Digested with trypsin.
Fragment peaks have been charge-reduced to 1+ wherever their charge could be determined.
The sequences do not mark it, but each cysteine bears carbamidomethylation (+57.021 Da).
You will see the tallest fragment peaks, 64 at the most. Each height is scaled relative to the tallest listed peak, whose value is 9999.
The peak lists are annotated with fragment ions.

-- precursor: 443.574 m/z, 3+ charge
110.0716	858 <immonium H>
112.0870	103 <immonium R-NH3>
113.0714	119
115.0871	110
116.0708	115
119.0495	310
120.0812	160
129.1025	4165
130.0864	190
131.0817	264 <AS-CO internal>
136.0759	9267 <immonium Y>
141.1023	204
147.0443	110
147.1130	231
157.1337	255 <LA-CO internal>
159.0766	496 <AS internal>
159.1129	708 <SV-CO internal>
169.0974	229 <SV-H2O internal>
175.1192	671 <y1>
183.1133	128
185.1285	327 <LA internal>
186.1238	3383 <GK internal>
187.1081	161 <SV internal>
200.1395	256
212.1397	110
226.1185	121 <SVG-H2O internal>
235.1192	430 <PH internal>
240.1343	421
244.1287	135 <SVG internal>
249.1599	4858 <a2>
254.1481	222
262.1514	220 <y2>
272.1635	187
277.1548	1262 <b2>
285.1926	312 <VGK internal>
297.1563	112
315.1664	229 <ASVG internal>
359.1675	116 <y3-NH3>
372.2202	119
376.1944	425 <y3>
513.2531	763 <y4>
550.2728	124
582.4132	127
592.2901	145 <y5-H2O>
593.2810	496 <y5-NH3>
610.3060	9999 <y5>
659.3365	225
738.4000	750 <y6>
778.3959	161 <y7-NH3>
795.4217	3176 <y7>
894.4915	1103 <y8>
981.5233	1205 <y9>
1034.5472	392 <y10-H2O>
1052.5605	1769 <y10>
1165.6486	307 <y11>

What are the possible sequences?
YLASVGKPHNSR (confidence 99%)

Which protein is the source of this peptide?
SFRICE_014130 (LOC118280960, A0A2H1WE80, Spodoptera frugiperda), residues 440 to 451.